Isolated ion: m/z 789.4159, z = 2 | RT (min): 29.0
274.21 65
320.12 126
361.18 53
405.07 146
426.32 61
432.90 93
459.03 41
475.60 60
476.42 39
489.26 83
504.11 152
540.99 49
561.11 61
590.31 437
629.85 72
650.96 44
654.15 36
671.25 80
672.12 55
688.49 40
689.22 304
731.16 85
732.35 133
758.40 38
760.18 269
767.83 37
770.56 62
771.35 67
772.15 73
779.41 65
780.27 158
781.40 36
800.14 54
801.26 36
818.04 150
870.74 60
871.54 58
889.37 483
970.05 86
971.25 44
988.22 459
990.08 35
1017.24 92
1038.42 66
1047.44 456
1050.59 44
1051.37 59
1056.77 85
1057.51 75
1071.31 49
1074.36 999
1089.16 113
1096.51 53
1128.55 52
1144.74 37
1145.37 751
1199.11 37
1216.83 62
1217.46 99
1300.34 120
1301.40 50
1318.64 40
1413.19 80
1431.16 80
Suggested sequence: FGDIAGQEAVTQTLK
How sure: confident
PTMs: none
Formula: C69H112N18O24
Theoretical neutral mass: 1576.8097 Da
Matched intensity: 68%
Source protein: DNA-directed DNA polymerase (C8U37_11627, A0A2T5IFR8)
Position in protein: 15-29
Precursor neutral mass: 1576.817 Da
Order taken from the database: F1-D3, A9-V10, L14-K15
Peaks accounted for:
b(3)	320.12
y(3)	361.18
a(4)	405.07
b(4)	432.90
y(4)	489.26
b(5)	504.11
b(6)	561.11
y(5)	590.31
y(12)^2	629.85
y(6) or b(7)	689.22
y(7)	760.18
parent-H2O^2	780.27
b(8)-H2O	800.14
b(8)	818.04
y(8)	889.37
b(10)	988.22
y(9)	1017.24
y(10)-NH3	1057.51
b(11)-H2O	1071.31
y(10)	1074.36
b(11)	1089.16
y(11)-NH3	1128.55
y(11)	1145.37
b(12)	1217.46
b(13)-H2O	1300.34
b(13)	1318.64

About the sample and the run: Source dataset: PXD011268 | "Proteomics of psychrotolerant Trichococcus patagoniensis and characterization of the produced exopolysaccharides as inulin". The biological source of the sample is Trichococcus patagoniensis. Recorded for this sample: strain: DSM 18806T; material: cells; treatment: growth at 0 °C; extract: French press lysate, in-gel tryptic digest; fraction: gel slice b. Proteins were proteolysed with trypsin. Spectra were recorded on LTQ Orbitrap using CID fragmentation. Fragment m/z values are accurate only to about 0.5.